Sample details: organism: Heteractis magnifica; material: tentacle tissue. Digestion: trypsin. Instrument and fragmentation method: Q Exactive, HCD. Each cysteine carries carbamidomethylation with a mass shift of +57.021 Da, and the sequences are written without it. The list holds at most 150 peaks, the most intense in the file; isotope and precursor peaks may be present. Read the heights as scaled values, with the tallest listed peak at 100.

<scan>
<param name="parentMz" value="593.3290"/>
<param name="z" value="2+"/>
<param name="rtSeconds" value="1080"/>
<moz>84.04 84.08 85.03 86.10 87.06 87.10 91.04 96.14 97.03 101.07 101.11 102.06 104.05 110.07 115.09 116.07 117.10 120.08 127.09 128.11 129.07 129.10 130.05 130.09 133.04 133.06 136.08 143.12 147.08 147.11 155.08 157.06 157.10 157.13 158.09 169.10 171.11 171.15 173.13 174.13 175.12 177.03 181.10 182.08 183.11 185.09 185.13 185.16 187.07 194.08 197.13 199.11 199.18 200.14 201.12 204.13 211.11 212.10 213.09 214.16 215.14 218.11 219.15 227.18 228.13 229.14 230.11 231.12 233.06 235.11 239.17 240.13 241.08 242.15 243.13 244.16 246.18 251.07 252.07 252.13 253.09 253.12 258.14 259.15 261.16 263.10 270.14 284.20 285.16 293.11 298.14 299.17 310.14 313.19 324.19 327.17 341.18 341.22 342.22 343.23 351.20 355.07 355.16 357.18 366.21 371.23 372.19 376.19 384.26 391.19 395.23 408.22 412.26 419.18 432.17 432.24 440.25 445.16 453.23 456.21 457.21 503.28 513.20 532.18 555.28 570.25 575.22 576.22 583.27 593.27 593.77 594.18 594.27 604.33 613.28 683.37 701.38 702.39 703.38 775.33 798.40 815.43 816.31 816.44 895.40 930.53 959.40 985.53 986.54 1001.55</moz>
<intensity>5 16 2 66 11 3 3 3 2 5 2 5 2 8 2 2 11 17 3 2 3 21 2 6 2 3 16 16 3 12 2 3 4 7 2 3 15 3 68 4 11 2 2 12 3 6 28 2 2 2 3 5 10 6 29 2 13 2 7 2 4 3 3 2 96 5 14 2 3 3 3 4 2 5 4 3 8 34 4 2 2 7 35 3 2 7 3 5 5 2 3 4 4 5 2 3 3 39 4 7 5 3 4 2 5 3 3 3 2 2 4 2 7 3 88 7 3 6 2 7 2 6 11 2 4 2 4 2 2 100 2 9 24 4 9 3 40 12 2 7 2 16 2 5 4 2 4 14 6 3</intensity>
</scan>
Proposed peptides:
* SLGLNPTAGEVK (confidence 99%)
Modifications: none | Calculated mass: 1184.6401 Da | Explained intensity: 36% | Cleavages seen: 9 of 11 | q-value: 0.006 | Residues whose order the peaks leave open: S1-L2, G9-E10
Peaks accounted for: y1+ = 147.11, y2+ = 246.18, y4+ = 432.24, y5+ = 503.28, y6+ = 604.33, y7+ = 701.38, y7++ = 351.20, y8+ = 815.43, y8++ = 408.22, y10+ = 985.53, b2+ = 201.12, b3+ = 258.14, b4+ = 371.23, b7+ = 683.37, y1-H2O+ = 129.10, y1-NH3+ = 130.09, y8-NH3+ = 798.40, b2-H2O+ = 183.11, b3-H2O+ = 240.13, a2+ = 173.13, a4+ = 343.23, int(TAG-H2O) = 212.10, int(TAG) = 230.11, int(PTA-H2O) = 252.13, int(PTA) = 270.14, int(LGL) = 284.20, int(GLN) = 285.16, int(PTAG) = 327.17, int(AGEV) = 357.18, int(PTAGE) = 456.21, int(PTAGEV) = 555.28, immonium E-H2O = 84.04, immonium K-NH3 = 84.08, immonium L/I = 86.10, immonium N = 87.06, immonium K = 101.11, immonium E = 102.06, immonium L/I iso1 = 87.10, a2+ iso1 = 174.13, int(TAG) iso1 = 231.12, b3+ iso1 = 259.15, int(PTAGE) iso1 = 457.21, y7+ iso1 = 702.39, y7+ iso2 = 703.38, y10+ iso1 = 986.54